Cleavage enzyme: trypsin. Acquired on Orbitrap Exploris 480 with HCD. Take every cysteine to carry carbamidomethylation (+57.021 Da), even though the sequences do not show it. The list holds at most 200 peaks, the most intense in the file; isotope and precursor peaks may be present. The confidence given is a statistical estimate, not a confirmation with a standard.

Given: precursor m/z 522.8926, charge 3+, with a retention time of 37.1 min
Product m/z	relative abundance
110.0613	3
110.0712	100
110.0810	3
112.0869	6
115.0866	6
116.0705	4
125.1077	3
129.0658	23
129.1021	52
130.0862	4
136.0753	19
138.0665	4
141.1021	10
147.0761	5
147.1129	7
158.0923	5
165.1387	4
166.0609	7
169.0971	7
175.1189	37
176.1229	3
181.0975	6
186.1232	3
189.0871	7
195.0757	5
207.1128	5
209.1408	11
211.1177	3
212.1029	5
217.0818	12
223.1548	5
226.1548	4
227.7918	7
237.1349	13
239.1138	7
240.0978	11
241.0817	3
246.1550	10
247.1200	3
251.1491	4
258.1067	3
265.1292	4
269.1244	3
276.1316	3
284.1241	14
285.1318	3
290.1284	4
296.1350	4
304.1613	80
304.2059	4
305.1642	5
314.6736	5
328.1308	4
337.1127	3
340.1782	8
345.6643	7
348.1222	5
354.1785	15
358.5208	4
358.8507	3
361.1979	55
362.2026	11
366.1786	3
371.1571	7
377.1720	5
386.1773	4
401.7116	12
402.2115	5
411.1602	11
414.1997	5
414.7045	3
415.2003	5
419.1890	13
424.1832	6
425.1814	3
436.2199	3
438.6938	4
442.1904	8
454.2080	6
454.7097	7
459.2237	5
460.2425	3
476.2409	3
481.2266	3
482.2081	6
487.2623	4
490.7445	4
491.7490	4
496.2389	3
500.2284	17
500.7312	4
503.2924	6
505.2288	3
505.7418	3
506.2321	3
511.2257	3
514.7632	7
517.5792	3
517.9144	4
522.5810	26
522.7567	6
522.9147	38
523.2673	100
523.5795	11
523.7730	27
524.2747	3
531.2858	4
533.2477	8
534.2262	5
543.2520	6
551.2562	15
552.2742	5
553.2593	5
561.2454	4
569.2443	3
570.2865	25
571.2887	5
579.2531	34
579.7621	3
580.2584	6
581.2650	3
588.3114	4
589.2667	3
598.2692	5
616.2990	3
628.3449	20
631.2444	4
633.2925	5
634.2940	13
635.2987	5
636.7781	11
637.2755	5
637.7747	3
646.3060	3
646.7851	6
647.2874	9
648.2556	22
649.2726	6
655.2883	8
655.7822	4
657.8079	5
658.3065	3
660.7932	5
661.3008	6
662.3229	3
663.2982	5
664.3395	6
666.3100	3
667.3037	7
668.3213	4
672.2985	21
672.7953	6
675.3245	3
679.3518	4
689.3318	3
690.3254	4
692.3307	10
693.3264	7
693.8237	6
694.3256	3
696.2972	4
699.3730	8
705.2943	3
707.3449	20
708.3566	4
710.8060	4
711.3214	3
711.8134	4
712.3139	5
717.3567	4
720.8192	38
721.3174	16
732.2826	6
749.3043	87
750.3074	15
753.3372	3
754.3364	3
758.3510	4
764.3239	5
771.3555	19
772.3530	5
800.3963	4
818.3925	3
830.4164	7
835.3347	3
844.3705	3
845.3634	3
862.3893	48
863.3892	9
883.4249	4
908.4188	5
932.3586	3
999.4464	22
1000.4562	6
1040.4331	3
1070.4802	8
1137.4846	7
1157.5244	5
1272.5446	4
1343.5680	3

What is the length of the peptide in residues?
Peptide length = 13 residues.

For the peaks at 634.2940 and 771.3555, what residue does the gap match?
The gap is 137.0615, which matches histidine (H), residue mass 137.0589.

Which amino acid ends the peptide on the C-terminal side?
R, arginine.

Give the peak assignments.
110.0712 is imm H, 112.0869 is imm R-NH3, 158.0923 is y1-NH3, 175.1189 is y1, 176.1229 is y1 iso1, 240.0978 is b2-H2O, 241.0817 is b2-NH3, 258.1067 is b2, 296.1350 is int. HTG, 361.1979 is y2, 362.2026 is y2 iso1, 377.1720 is y6-H2O²⁺, 386.1773 is y6²⁺, 411.1602 is b4-H2O, 425.1814 is int. GETH, 454.7097 is y7²⁺, 505.2288 is y8²⁺, 533.2477 is y4, 561.2454 is y9-NH3²⁺, 589.2667 is y10-H2O²⁺, 598.2692 is y10²⁺, 634.2940 is y5, 635.2987 is y5 iso1, 655.2883 is y11²⁺, 710.8060 is y12-NH3²⁺, 753.3372 is y6-H2O, 754.3364 is y6-H2O iso1, 771.3555 is y6, 772.3530 is y6 iso1, 908.4188 is y7

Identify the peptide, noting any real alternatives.
EQNGETHHTGDWR - 99%
Further peaks fit a co-eluting peptide: KPADSAHITNDDER, charge 3, m/z 523.58; its peaks: 226.1548 is b2, 304.1613 is y2, 419.1890 is y3, 570.2865 is b6, 648.2556 is y5, 707.3449 is b7, 749.3043 is y6, 862.3893 is y7, 999.4464 is y8, 1157.5244 is y10, 1272.5446 is y11